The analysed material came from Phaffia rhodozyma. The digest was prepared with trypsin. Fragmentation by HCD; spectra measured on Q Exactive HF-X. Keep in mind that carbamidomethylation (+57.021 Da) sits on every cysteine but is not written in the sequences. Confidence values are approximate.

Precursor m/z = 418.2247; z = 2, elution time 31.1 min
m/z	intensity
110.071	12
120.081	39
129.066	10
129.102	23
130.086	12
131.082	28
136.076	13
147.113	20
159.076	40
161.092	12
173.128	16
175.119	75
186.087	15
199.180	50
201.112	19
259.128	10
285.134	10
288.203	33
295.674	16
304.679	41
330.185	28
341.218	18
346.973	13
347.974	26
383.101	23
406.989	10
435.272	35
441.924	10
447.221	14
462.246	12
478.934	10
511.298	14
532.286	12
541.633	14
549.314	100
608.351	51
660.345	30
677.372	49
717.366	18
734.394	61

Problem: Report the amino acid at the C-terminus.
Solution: Arginine, R.

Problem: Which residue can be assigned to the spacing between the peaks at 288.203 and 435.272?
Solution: The separation is 147.069, consistent with phenylalanine (F) at residue mass 147.068.

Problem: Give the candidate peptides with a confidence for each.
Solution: TGQNFLR, 0.99

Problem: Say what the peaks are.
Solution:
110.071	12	n/a
120.081	39	Imm-F
129.066	10	n/a
129.102	23	n/a
130.086	12	n/a
131.082	28	a2+
136.076	13	n/a
147.113	20	n/a
159.076	40	b2+
161.092	12	n/a
173.128	16	n/a
175.119	75	y1+
186.087	15	int GQ
199.180	50	n/a
201.112	19	n/a
259.128	10	n/a
285.134	10	n/a
288.203	33	y2+
295.674	16	n/a
304.679	41	n/a
330.185	28	n/a
341.218	18	n/a
346.973	13	n/a
347.974	26	n/a
383.101	23	n/a
406.989	10	n/a
435.272	35	y3+
441.924	10	n/a
447.221	14	n/a
462.246	12	n/a
478.934	10	n/a
511.298	14	n/a
532.286	12	y4-NH3+
541.633	14	n/a
549.314	100	y4+
608.351	51	n/a
660.345	30	y5-NH3+
677.372	49	y5+
717.366	18	y6-NH3+
734.394	61	y6+